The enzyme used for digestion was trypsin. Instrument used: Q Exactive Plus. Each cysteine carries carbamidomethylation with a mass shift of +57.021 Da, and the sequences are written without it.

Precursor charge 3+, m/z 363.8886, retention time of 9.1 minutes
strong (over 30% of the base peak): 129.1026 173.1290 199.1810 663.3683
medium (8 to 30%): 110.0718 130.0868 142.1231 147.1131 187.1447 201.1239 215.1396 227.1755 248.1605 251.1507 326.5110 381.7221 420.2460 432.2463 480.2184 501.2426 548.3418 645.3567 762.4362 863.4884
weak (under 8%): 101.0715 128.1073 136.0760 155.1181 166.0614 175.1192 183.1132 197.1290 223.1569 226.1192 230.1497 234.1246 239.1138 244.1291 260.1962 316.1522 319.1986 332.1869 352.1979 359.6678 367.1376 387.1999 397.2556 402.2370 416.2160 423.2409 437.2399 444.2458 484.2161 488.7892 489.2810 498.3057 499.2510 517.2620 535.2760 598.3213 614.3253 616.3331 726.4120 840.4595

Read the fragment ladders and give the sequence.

The neutral mass is 1088.644 Da for the 3+ precursor at m/z 363.8886.

y fragments, read from the C-terminus, starting with one water and one proton (19.018):
y1 147.1131: +128.0953 = K
y2 248.1605: +101.0474 = T
y3 319.1986: +71.0381 = A
y4 420.2460: +101.0474 = T
y5 548.3418: +128.0958 = K
y6 663.3683: +115.0265 = D
y7 762.4362: +99.0679 = V
y8 863.4884: +101.0522 = T
MH+ minus the last y ion: 226.16 = a gap consistent with L/I + L/I

That gives [226.16]TVDKTATK; these steps do not settle the rest.

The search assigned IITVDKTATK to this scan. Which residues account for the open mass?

II accounts for the 226.16 gap (calc. 226.168).
Its calculated mass is 1088.644 Da, and the precursor gives 1088.644.

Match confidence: almost certain, 99%
Annotation:
129.10 → y1-H2O
130.09 → y1-NH3
147.11 → y1
173.13 → int TV-CO
183.11 → int TV-H2O
187.14 → int IT-CO
197.13 → int IT-H2O
199.18 → a2
201.12 → int TV
215.14 → int IT
227.18 → b2
230.15 → y2-H2O
244.13 → int DK
248.16 → y2
316.15 → int TVD
319.20 → y3
332.19 → y6^2+
381.72 → y7^2+
402.24 → y4-H2O
416.22 → int DKTA
420.25 → y4
423.24 → y8-H2O^2+
432.25 → y8^2+
444.25 → int TVDK
488.79 → y9^2+
548.34 → y5
645.36 → y6-H2O
663.37 → y6
762.44 → y7
863.49 → y8